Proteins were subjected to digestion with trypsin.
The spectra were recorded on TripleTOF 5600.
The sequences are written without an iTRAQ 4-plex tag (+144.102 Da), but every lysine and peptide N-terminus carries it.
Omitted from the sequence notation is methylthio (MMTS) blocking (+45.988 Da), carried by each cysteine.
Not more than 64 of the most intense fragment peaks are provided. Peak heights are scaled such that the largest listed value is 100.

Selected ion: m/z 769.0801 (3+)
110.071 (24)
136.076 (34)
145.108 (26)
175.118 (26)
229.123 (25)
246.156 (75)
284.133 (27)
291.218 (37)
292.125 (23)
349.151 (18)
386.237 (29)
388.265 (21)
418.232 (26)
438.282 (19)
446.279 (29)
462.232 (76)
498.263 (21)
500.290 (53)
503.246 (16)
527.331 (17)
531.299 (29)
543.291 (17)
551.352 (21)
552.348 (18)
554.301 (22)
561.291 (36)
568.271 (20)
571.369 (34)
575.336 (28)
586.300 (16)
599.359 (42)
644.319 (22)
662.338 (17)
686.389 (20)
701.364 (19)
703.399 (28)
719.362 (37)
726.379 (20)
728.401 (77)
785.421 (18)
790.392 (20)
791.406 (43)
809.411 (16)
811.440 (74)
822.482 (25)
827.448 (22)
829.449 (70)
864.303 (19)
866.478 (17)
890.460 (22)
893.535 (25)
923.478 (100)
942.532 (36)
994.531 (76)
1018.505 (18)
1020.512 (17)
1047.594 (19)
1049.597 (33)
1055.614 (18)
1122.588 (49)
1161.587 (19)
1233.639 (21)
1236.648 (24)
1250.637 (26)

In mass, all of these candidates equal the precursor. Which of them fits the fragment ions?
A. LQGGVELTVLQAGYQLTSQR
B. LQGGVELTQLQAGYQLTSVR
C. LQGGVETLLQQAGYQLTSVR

Candidate C. Matches (b and y ions) = 5 for A, 10 for B and 13 for C.

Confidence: almost certain
Marked peaks: [(136.076, "imm Y"), (145.108, "whole tag"), (175.118, "y1"), (292.125, "int. AGY"), (349.151, "int. GYQ"), (462.232, "int. GYQL"), (500.290, "b4"), (599.359, "b5"), (703.399, "y6"), (728.401, "b6"), (811.440, "b7-H2O"), (829.449, "b7"), (866.478, "y7"), (923.478, "y8"), (942.532, "b8"), (994.531, "y9"), (1055.614, "b9"), (1122.588, "y10"), (1250.637, "y11")]